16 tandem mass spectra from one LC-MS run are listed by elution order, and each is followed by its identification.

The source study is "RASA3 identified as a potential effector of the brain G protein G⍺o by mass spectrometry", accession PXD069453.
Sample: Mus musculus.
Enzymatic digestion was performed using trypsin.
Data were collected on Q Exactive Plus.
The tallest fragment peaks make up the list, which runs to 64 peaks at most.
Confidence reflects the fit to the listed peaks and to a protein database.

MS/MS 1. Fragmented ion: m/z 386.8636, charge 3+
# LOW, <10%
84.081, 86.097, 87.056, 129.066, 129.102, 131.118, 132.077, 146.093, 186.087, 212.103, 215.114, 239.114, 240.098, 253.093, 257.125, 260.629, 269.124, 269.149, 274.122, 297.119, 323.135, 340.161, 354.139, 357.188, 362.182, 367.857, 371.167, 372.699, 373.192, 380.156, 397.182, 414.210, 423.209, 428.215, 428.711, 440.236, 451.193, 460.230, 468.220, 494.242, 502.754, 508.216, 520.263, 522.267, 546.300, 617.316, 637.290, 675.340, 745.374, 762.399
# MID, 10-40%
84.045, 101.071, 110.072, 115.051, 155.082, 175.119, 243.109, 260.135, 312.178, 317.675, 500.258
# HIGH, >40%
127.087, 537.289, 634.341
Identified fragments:
y(1)+ 175.119
y(2)+ 312.178
y(3)+ 440.236
y(4)+ 537.289
y(4)++ 269.149
y(5)+ 634.341
y(5)++ 317.675
y(6)+ 762.399
y(9)++ 502.754
y(10)+++ 367.857
b(2)+ 155.082
b(3)+ 212.103
b(4)+ 269.124
b(5)+ 397.182
y(3)-NH3+ 423.209
y(4)-NH3+ 520.263
y(5)-NH3+ 617.316
y(6)-NH3+ 745.374
y(6)-NH3++ 373.192
y(9)-NH3++ 494.242
b(5)-NH3+ 380.156
b(6)-NH3+ 508.216
a(2)+ 127.087
GG-CO internal 87.056
GG internal 115.051
GQ internal 186.087
GGQ internal 243.109
QQ internal 257.125
PGGQ internal 340.161
GGQQ internal 371.167
PPQH internal 460.230
PGGQQ internal 468.220
immonium Q-NH3 84.045
immonium Q 101.071
immonium H 110.072
Suggested sequence: GPGGQQPPQHR
Probability: 99%
Other possibilities: nothing close

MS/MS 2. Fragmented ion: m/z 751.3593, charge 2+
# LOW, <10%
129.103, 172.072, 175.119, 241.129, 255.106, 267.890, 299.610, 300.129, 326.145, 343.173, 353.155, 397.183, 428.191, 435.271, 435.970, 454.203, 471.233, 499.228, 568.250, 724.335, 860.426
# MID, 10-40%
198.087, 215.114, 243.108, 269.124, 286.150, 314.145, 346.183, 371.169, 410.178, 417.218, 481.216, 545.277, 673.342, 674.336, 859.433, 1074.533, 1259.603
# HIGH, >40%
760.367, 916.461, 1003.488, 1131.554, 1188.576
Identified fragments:
y(1)+ 175.119
y(4)+ 346.183
y(5)+ 417.218
y(7)+ 545.277
y(9)+ 673.342
y(10)+ 760.367
y(11)+ 859.433
y(12)+ 916.461
y(13)+ 1003.488
y(14)+ 1074.533
y(15)+ 1131.554
y(16)+ 1188.576
y(17)+ 1259.603
b(3)+ 172.072
b(4)+ 243.108
b(5)+ 314.145
b(6)+ 371.169
b(7)+ 428.191
b(8)+ 499.228
y(2)-NH3+ 215.114
y(6)-NH3+ 471.233
b(6)-H2O+ 353.155
b(7)-H2O+ 410.178
b(8)-H2O+ 481.216
b(9)-H2O+ 568.250
b(11)-H2O+ 724.335
a(5)+ 286.150
a(6)+ 343.173
Suggested sequence: GGGAAGGASGVSGAGAAGGGR
Probability: 99%
Other possibilities: nothing close

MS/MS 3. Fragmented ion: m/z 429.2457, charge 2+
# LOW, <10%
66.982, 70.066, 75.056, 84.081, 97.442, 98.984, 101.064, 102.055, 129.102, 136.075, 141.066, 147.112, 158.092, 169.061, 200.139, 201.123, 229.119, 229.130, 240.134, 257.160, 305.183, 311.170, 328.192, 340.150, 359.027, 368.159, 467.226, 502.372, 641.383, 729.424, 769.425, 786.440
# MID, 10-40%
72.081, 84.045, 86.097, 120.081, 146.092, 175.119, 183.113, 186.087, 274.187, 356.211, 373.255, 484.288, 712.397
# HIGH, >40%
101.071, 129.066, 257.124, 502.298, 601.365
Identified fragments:
y(1)+ 175.119
y(2)+ 274.187
y(3)+ 373.255
y(4)+ 502.298
y(5)+ 601.365
y(6)+ 729.424
y(7)+ 786.440
b(2)+ 129.066
b(3)+ 257.124
y(1)-NH3+ 158.092
y(2)-NH3+ 257.160
y(4)-H2O+ 484.288
y(6)-NH3+ 712.397
y(6)-H2O++ 356.211
y(7)-NH3+ 769.425
b(5)-H2O+ 467.226
a(2)+ 101.071
a(3)+ 229.130
GQ internal 186.087
VE-CO internal 201.123
VE internal 229.119
immonium V 72.081
immonium E-H2O 84.045
immonium E 102.055
Suggested sequence: AGQVEVVR
Probability: 99%
Other possibilities: nothing close

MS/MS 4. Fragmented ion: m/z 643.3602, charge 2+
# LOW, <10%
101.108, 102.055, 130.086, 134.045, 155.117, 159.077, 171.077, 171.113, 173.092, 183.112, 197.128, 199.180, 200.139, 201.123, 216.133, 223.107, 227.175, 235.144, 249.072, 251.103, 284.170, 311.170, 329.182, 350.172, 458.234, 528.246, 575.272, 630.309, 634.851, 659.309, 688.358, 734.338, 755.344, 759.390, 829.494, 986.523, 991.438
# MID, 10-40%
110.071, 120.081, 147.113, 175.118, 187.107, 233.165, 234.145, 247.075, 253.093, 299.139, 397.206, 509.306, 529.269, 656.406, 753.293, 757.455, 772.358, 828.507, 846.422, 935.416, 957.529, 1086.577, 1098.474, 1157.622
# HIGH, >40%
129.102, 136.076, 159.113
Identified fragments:
y(1)+ 175.118
y(6)+ 656.406
y(7)+ 757.455
y(9)+ 957.529
y(10)+ 1086.577
y(11)+ 1157.622
b(2)+ 200.139
b(3)+ 329.182
b(5)+ 529.269
b(6)+ 630.309
b(2)-NH3+ 183.112
b(3)-H2O+ 311.170
a(1)+ 101.108
precursor-NH3++ 634.851
immonium E 102.055
Suggested sequence: KAEEATPVTALR
Probability: 99%
Other possibilities: nothing close

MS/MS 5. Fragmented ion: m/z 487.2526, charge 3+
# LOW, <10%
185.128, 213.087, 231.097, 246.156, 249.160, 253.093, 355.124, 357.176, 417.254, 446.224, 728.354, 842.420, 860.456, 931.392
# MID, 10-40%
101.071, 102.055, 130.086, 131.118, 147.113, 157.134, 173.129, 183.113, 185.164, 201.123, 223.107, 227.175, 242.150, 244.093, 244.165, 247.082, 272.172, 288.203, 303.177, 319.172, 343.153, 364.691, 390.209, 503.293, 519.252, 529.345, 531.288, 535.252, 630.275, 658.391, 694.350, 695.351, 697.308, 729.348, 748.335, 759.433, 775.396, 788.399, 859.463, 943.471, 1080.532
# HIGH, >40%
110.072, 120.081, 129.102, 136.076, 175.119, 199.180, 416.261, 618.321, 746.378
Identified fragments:
y(1)+ 175.119
y(2)+ 303.177
y(3)+ 416.261
y(4)+ 529.345
y(5)+ 658.391
y(6)+ 759.433
b(5)+ 630.275
b(8)+ 931.392
immonium Q 101.071
immonium E 102.055
Suggested sequence: KEEDQATEILQR
Probability: 99%
Other possibilities: nothing close

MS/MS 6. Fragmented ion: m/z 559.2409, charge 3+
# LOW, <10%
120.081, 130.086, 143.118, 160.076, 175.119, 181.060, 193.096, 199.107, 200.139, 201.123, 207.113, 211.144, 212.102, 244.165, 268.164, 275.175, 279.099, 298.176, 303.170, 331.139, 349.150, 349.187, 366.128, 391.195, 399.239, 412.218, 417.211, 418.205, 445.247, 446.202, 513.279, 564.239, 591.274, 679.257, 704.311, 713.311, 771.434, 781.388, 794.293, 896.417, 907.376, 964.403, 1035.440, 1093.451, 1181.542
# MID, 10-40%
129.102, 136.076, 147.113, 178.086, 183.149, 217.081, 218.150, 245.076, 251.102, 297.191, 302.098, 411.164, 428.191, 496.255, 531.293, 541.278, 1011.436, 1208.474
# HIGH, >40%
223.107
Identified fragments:
y(1)+ 147.113
y(2)+ 218.150
y(6)+ 781.388
y(6)++ 391.195
y(7)+ 896.417
y(8)+ 1011.436
y(10)+ 1181.542
y(10)++ 591.274
y(12)++ 713.311
b(2)+ 251.102
b(3)+ 366.128
y(1)-H2O+ 129.102
y(1)-NH3+ 130.086
y(2)-H2O+ 200.139
y(2)-NH3+ 201.123
a(2)+ 223.107
DE-CO internal 217.081
DE internal 245.076
YD internal 279.099
DEG internal 302.098
DYRE internal 564.239
immonium Y 136.076
Suggested sequence: SYDEGLDDYREDAK
Probability: 99%
Other possibilities: nothing close

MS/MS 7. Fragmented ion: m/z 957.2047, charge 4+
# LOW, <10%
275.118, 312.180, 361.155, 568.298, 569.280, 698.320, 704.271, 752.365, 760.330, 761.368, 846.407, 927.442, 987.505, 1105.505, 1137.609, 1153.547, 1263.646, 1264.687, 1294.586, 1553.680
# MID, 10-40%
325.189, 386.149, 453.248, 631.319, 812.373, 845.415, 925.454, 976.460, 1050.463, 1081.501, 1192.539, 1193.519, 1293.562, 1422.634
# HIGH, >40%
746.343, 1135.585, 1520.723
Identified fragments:
y(2)+ 312.180
y(4)+ 569.280
y(5)+ 698.320
y(6)+ 812.373
y(7)+ 925.454
y(9)+ 1135.585
y(9)++ 568.298
y(10)+ 1263.646
y(12)+ 1520.723
b(9)+ 1081.501
b(21)++ 1153.547
y(12)-NH3++ 752.365
PVQ internal 325.189
QPC[Carbamidomethyl] internal 386.149
PVQQ internal 453.248
Suggested sequence: TQAEQEKEHPIESGM[Oxidation]AAPVQQPC[Carbamidomethyl]QPILNEQEHR
Probability: 90%
Other possibilities: nothing close

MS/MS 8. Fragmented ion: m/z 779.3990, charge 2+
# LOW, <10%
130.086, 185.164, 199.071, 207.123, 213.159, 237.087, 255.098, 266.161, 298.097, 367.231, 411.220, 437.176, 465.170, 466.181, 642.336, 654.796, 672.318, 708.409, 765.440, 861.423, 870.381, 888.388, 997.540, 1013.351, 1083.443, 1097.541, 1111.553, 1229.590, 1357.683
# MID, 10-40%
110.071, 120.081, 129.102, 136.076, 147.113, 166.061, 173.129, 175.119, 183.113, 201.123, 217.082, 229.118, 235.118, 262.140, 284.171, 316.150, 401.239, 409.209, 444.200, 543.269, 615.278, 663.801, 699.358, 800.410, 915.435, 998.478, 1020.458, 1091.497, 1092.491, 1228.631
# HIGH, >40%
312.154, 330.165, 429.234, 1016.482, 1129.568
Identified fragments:
y(1)+ 147.113
y(2)+ 284.171
y(3)+ 444.200
y(4)+ 543.269
y(5)+ 642.336
y(6)+ 699.358
y(7)+ 800.410
y(8)+ 915.435
y(9)+ 1016.482
y(10)+ 1129.568
y(11)+ 1228.631
y(12)+ 1357.683
b(2)+ 201.123
b(3)+ 330.165
b(4)+ 429.234
y(1)-H2O+ 129.102
y(1)-NH3+ 130.086
y(2)-H2O+ 266.161
y(9)-H2O+ 998.478
y(10)-H2O+ 1111.553
b(2)-H2O+ 183.113
b(3)-H2O+ 312.154
b(4)-H2O+ 411.220
a(2)+ 173.129
a(4)+ 401.239
VI-CO internal 185.164
SE-H2O internal 199.071
VI internal 213.159
SE internal 217.082
EV internal 229.118
C[Carbamidomethyl]H internal 298.097
SEV internal 316.150
immonium H 110.071
Suggested sequence: LSEVITDTGVVC[Carbamidomethyl]HK
Probability: 99%
Other possibilities: nothing close

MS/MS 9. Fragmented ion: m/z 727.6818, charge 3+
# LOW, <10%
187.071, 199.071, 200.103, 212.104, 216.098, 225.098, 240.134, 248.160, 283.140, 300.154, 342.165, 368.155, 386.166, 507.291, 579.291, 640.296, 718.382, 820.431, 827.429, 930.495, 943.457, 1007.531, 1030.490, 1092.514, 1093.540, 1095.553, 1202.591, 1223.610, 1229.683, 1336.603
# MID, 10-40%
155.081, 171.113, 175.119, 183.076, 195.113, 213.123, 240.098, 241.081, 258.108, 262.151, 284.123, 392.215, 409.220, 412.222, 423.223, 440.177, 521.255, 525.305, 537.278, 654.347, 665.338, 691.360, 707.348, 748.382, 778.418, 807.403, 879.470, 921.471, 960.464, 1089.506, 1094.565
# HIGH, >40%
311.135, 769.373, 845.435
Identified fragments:
y(2)+ 248.160
y(4)+ 392.215
y(5)+ 521.255
y(7)+ 691.360
y(8)+ 748.382
y(9)+ 845.435
y(9)++ 423.223
y(10)+ 960.464
y(11)+ 1089.506
y(12)+ 1202.591
y(16)++ 807.403
b(2)+ 183.076
b(3)+ 311.135
b(4)+ 440.177
b(12)+ 1336.603
y(9)-H2O+ 827.429
a(2)+ 155.081
a(3)+ 283.140
GL internal 171.113
GE internal 187.071
AQ internal 200.103
PGG internal 212.104
QE-H2O internal 240.098
QE internal 258.108
PGE internal 284.123
GLE internal 300.154
QEQ-H2O internal 368.155
QEQ internal 386.166
PGEK internal 412.222
PGEKL internal 525.305
PGEKLE internal 654.347
Suggested sequence: [Gln->pyro-Glu]-QAQEQPGEKLEDPGGLEGSTK
Probability: 99%
Other possibilities: nothing close

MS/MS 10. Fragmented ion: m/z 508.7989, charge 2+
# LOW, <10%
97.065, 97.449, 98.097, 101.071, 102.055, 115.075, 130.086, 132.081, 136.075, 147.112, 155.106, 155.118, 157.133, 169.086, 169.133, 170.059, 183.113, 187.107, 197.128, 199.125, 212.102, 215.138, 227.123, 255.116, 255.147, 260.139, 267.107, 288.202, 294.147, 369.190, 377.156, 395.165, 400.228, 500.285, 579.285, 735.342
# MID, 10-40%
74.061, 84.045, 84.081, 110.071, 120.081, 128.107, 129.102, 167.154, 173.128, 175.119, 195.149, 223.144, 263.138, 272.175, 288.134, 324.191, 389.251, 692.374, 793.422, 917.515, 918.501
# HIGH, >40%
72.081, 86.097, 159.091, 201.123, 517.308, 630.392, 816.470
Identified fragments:
y(1)+ 175.119
y(2)+ 288.202
y(3)+ 389.251
y(4)+ 517.308
y(5)+ 630.392
y(6)+ 816.470
y(7)+ 917.515
b(2)+ 201.123
b(4)+ 500.285
y(6)-NH3++ 400.228
b(2)-H2O+ 183.113
b(3)-H2O+ 369.190
a(2)+ 173.128
TI-H2O internal 197.128
TI internal 215.138
TW-CO internal 260.139
TW internal 288.134
immonium V 72.081
immonium T 74.061
immonium Q-NH3 84.045
immonium L/I 86.097
immonium Q 101.071
immonium W 159.091
Suggested sequence: VTWLQTIR
Probability: 99%
Other possibilities: nothing close

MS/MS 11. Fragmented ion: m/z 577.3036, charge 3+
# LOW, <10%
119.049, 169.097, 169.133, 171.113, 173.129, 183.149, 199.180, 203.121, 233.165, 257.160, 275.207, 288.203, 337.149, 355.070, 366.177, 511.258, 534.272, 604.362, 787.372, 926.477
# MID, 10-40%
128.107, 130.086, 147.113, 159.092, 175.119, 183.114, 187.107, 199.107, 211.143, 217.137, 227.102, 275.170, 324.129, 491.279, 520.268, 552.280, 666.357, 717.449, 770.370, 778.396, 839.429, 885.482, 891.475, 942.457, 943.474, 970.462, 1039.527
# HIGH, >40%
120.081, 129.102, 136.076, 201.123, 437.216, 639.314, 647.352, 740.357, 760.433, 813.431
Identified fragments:
y(1)+ 147.113
y(2)+ 275.170
y(5)+ 552.280
y(6)+ 639.314
y(7)+ 740.357
y(8)+ 839.429
y(9)+ 970.462
b(3)+ 324.129
b(4)+ 437.216
b(5)+ 534.272
b(6)+ 647.352
b(7)+ 760.433
b(8)+ 891.475
y(1)-H2O+ 129.102
y(1)-NH3+ 130.086
y(2)-H2O+ 257.160
VT-CO internal 173.129
VT-H2O internal 183.114
IP-CO internal 183.149
VT internal 201.123
IP internal 211.143
HDI internal 366.177
immonium Y 136.076
Suggested sequence: AHDIPILMVTSGGYQK
Probability: 99%
Other possibilities: nothing close

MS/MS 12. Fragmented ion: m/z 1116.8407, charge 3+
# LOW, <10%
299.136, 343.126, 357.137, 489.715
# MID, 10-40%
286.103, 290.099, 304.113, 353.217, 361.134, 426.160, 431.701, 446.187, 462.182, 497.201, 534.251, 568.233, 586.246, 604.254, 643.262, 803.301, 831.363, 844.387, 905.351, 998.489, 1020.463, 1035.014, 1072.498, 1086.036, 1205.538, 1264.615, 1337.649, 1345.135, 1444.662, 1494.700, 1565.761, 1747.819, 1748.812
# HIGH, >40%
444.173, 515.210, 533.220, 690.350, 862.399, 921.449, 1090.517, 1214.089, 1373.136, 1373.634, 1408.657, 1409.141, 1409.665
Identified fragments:
y(4)+ 534.251
y(5)+ 690.350
y(7)+ 862.399
y(7)++ 431.701
y(9)+ 1090.517
y(10)+ 1205.538
y(16)++ 921.449
y(19)++ 1035.014
y(22)++ 1214.089
y(23)++ 1264.615
y(25)++ 1373.136
y(26)++ 1408.657
y(28)++ 1494.700
b(4)+ 361.134
b(5)+ 462.182
b(6)+ 533.220
b(7)+ 604.254
y(7)-H2O+ 844.387
y(9)-H2O+ 1072.498
b(4)-H2O+ 343.126
b(5)-H2O+ 444.173
b(6)-H2O+ 515.210
b(7)-H2O+ 586.246
b(8)-H2O+ 643.262
b(9)-H2O+ 803.301
SDT-H2O internal 286.103
SSD internal 290.099
SDT internal 304.113
y(25)++ isotope 1373.634
Suggested sequence: ASSDTAAGC[Carbamidomethyl]TPC[Carbamidomethyl]TGGLPANIQLDIDGDRETER
Probability: 90%
Other possibilities: nothing close

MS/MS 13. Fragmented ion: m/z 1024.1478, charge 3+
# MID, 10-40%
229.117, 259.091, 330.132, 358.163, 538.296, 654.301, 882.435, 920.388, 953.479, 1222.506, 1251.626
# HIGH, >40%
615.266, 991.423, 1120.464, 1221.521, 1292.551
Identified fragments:
y(8)+ 920.388
y(9)+ 991.423
y(10)+ 1120.464
y(11)+ 1221.521
y(12)+ 1292.551
b(6)+ 615.266
b(9)+ 882.435
b(10)+ 953.479
b(13)+ 1251.626
VE internal 229.117
EE internal 259.091
EEA internal 330.132
VEE internal 358.163
PAVAQA internal 538.296
Suggested sequence: AQSAQEPAVAQAVVEEAVATEAEEEEEGAK
Probability: 90%
Other possibilities: nothing close

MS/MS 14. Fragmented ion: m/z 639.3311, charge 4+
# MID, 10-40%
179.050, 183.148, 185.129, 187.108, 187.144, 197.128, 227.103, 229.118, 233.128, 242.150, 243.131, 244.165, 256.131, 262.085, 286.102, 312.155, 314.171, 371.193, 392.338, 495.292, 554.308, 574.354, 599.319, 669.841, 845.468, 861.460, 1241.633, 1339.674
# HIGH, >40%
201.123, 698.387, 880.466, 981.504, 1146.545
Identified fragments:
y(4)+ 554.308
y(7)+ 880.466
y(8)+ 981.504
y(10)+ 1241.633
y(11)++ 669.841
b(2)+ 185.129
b(5)-H2O+ 495.292
Suggested sequence: ALQSLLESLTC[Carbamidomethyl]PPYTPTQHLER
Probability: 90%
Other possibilities: nothing close

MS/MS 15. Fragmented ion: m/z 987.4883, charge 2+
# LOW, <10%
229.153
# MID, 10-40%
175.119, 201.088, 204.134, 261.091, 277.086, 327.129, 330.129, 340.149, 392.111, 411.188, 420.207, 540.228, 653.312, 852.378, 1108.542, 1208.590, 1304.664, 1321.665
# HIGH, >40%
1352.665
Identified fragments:
y(2)+ 204.134
y(4)+ 420.207
y(8)+ 852.378
y(11)+ 1208.590
y(12)+ 1321.665
b(3)+ 340.149
b(4)+ 411.188
b(5)+ 540.228
b(6)+ 653.312
EA internal 201.088
EAE internal 330.129
Suggested sequence: [Gln->pyro-Glu]-QVEAELIDKLDSMVSEGK
Probability: 90%
Other possibilities: nothing close

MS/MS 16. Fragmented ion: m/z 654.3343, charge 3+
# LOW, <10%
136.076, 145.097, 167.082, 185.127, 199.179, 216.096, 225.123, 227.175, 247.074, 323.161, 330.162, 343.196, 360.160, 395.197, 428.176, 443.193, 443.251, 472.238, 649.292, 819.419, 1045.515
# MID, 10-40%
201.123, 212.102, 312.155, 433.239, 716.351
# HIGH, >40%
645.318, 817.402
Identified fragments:
y(4)+ 433.239
y(6)+ 645.318
y(6)++ 323.161
y(7)+ 716.351
y(8)+ 817.402
y(10)+ 1045.515
b(4)+ 343.196
b(5)+ 472.238
y(2)-NH3+ 201.123
b(3)-H2O+ 212.102
AL internal 185.127
LI-CO internal 199.179
SQ internal 216.096
LI internal 227.175
MD internal 247.074
LES-H2O internal 312.155
LES internal 330.162
IMD internal 360.160
PDSQ internal 428.176
LESL internal 443.251
Suggested sequence: GTALESLIMDITAPDSQAK
Probability: 90%
Other possibilities: nothing close